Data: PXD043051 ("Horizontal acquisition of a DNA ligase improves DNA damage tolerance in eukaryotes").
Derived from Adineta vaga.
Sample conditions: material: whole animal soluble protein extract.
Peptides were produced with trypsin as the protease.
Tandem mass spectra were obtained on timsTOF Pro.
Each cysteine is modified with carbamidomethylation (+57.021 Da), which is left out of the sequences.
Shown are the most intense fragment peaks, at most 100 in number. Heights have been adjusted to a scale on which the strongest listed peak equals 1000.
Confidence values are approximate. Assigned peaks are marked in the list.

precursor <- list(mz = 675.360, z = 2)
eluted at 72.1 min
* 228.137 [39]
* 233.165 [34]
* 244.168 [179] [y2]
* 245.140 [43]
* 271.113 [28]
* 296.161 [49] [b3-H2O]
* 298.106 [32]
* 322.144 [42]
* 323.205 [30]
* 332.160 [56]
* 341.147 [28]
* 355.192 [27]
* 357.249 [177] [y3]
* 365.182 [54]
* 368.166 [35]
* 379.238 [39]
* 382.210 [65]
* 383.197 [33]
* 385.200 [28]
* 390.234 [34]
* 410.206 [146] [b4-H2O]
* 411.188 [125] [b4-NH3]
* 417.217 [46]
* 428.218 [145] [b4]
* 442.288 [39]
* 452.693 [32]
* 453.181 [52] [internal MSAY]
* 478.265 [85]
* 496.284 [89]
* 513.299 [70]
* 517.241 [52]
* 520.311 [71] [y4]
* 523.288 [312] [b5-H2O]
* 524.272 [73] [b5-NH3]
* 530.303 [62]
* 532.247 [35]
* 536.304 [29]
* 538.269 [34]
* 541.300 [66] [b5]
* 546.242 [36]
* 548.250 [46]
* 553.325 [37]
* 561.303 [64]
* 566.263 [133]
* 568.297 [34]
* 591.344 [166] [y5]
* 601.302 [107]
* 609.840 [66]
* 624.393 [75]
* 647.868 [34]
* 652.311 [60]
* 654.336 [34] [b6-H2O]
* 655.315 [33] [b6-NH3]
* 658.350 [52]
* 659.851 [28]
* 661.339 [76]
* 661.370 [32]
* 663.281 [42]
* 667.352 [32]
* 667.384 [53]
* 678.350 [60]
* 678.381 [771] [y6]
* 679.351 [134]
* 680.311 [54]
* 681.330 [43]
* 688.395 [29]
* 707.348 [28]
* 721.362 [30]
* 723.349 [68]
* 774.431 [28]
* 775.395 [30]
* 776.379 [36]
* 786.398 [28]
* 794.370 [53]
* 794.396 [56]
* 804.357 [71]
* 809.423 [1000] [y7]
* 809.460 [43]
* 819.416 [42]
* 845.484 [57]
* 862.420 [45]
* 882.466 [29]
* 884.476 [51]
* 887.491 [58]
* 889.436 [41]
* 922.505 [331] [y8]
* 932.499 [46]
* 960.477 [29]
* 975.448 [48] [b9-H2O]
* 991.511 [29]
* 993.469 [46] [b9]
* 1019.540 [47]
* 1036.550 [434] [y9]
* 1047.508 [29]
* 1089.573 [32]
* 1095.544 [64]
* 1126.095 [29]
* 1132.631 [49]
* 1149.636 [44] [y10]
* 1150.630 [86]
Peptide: EALNLMSAYLPK
How sure: 0.99
Competing matches: nothing close
Calculated monoisotopic mass: 1348.7061 Da
Backbone bonds with an ion: 9 of 11
Residues whose order the peaks leave open: E1-A2, P11-K12